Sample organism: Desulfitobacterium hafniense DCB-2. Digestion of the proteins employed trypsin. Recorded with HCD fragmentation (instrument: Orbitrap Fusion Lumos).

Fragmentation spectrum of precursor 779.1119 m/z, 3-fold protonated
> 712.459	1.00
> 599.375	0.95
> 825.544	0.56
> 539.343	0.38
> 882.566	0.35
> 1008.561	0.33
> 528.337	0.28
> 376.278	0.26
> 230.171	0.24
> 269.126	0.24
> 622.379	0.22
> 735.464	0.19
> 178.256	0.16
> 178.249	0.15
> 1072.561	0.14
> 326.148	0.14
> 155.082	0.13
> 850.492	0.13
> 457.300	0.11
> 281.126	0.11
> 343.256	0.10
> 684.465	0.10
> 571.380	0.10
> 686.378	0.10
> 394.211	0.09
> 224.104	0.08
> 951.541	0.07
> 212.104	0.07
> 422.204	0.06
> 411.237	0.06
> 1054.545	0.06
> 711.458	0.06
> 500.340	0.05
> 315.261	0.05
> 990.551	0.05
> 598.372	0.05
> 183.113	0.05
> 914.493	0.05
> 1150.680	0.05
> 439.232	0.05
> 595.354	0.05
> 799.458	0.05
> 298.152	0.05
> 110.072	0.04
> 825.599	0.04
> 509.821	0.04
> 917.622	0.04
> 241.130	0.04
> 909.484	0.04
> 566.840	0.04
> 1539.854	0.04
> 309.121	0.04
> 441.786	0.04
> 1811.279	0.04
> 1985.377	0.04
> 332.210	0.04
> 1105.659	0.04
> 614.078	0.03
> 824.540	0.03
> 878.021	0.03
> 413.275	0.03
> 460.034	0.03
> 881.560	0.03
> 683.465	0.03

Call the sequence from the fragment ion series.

The precursor sits at m/z 779.1119 with charge 3+, so the neutral mass is 2334.314 Da.

y ions in order from the C-terminus, measured from water plus a proton (19.018):
y1 376.278: +357.260 = K(+229.16)
y2 539.343: +163.065 = Y
y3 686.378: +147.035 = M(+15.99)
y4 799.458: +113.080 = L/I
y5 914.493: +115.035 = D
y7 1072.561: +158.068 = a mass that would fit A + S, or G + T
End of the y ladder to MH+: 1262.76 = an unread stretch

b series | from N-terminus | start H+ (1.007):
b1 343.256: +342.249 = L/I with the terminal +229.16
b2 457.300: +114.044 = N
b3 528.337: +71.037 = A
b4 599.375: +71.038 = A
b5 712.459: +113.084 = L/I
b6 825.544: +113.085 = L/I
b7 882.566: +57.022 = G
b ion 1150.680: +268.114 = a mass that would fit H + M

Given the precursor mass, the b ion at 1150.680 and the y ion at 1072.561 break bonds that are 113.09 apart: L/I

Putting the steps together: [+229.1629]-LNAALLG{268.114}L{158.068}DLM[+15.9949]YK[+229.1629]. This is not a full sequence. I and L are not distinguished.

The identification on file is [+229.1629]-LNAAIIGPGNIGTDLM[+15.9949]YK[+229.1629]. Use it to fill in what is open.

The gap of 268.114 is PGN, calculated 268.117.
The gap of 158.068 is GT, calculated 158.069.
Whole peptide: calculated 2334.302 Da, measured 2334.314.

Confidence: near certain, 99%
Ion assignments: 155.082 [int. GP] | 212.104 [int. GPG] | 230.171 [intact tag] | 269.126 [int. PGN] | 315.261 [a1] | 326.148 [int. GPGN] | 343.256 [b1] | 376.278 [y1] | 439.232 [int. PGNIG] | 457.300 [b2] | 500.340 [a3] | 528.337 [b3] | 539.343 [y2] | 571.380 [a4] | 599.375 [b4] | 622.379 [y3-CH4SO] | 684.465 [a5] | 686.378 [y3] | 712.459 [b5] | 735.464 [y4-CH4SO] | 799.458 [y4] | 825.544 [b6] | 850.492 [y5-CH4SO] | 882.566 [b7] | 914.493 [y5] | 951.541 [y6-CH4SO] | 1008.561 [y7-CH4SO] | 1054.545 [y7-H2O] | 1072.561 [y7] | 1150.680 [b10]